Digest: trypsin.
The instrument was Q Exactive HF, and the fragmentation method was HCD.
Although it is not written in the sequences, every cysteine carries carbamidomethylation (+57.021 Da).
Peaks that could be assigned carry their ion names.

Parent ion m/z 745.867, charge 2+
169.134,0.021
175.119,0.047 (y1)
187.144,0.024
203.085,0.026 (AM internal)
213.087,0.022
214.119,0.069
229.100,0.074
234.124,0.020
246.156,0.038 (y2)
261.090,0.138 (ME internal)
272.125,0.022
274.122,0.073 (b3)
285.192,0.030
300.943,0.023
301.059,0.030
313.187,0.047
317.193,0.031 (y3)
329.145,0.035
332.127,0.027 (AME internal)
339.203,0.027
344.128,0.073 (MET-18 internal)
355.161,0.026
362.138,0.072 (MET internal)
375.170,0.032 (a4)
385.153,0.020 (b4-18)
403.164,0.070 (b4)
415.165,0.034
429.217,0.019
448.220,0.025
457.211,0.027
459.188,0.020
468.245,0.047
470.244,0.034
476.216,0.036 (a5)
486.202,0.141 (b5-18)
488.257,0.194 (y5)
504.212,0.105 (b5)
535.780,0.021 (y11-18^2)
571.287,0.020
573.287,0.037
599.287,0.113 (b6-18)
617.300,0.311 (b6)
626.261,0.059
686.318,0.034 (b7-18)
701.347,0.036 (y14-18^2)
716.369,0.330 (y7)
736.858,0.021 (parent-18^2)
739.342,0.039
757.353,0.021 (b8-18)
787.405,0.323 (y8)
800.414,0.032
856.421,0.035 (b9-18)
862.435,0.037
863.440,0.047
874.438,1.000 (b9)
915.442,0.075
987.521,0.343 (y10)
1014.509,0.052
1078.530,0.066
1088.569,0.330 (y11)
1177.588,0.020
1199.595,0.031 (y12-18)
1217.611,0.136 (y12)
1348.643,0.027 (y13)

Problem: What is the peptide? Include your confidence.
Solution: AAMETISAVEGNAAR - 99%